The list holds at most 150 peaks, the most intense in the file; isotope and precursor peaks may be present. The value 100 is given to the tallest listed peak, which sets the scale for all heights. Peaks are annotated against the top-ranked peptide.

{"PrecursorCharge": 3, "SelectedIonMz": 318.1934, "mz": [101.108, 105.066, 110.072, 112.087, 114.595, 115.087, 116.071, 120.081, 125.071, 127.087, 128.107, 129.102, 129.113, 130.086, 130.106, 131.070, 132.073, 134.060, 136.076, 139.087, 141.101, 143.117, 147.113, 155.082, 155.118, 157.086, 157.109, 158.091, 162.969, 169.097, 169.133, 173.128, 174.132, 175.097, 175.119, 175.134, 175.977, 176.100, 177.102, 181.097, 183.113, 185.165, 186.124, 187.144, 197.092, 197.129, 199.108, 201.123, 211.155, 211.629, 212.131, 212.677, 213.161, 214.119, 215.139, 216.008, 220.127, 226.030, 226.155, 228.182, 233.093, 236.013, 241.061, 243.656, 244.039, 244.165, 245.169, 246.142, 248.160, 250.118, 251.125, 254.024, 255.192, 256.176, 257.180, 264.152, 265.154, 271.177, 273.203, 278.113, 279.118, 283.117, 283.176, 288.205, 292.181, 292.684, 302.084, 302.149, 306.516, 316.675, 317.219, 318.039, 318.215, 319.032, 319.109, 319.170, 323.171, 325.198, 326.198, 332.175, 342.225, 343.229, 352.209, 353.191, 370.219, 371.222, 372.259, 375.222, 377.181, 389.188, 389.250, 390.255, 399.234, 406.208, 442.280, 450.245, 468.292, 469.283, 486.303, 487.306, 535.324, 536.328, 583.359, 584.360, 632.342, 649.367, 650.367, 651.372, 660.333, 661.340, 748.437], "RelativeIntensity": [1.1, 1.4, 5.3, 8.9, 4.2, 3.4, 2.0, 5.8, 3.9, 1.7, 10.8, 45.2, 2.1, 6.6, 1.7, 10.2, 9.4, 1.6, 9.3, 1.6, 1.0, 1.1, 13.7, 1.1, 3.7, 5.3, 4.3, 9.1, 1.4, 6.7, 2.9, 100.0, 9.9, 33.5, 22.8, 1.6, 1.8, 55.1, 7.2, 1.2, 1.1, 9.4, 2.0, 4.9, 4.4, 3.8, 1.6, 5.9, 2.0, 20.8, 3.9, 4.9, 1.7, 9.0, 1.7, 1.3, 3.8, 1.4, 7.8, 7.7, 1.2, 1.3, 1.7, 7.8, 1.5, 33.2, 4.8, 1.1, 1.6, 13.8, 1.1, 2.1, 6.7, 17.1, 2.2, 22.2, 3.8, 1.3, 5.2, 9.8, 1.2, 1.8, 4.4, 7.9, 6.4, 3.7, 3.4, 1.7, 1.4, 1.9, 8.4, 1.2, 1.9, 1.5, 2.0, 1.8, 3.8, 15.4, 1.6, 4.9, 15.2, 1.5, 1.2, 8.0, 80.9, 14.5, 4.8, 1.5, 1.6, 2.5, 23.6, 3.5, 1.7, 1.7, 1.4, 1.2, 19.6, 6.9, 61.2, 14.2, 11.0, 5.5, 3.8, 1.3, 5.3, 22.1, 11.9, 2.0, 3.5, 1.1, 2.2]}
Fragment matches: 175.119 y1 +R, 288.205 y2 +L, 389.250 y3 +T, 486.303 y4 +P, 243.656 y4^2, 583.359 y5 +P, 292.181 y5^2, 256.176 b2 +RV, 370.219 b3 +N, 157.109 y1-H2O, 158.091 y1-NH3, 271.177 y2-NH3, 186.124 y3-H2O^2, 468.292 y4-H2O, 283.176 y5-H2O^2, 120.081 b2-NH3^2, 352.209 b3-H2O, 353.191 b3-NH3, 450.245 b4-NH3, 129.113 a1, 228.182 a2, 342.225 a3, 112.087 imm(R-NH3), 257.180 b2 M+1, 292.684 y5^2 M+1, 343.229 a3 M+1, 371.222 b3 M+1, 390.255 y3 M+1, 487.306 y4 M+1, 584.360 y5 M+1
Top candidate: RVNPPTLR
Estimated confidence: 0.99
Formula: C41H73N15O11
Calculated monoisotopic mass: 951.5614 Da
Precursor mass error: -3.2 ppm
Explained intensity: 34%
Cleavages seen: 6 of 7
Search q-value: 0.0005
Observed mass: 951.558 Da
Order taken from the database: R1-V2

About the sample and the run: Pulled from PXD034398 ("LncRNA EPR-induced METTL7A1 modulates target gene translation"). In terms of species, the sample is from Mus musculus. The proteins underwent trypsin digestion. Spectra from Q Exactive.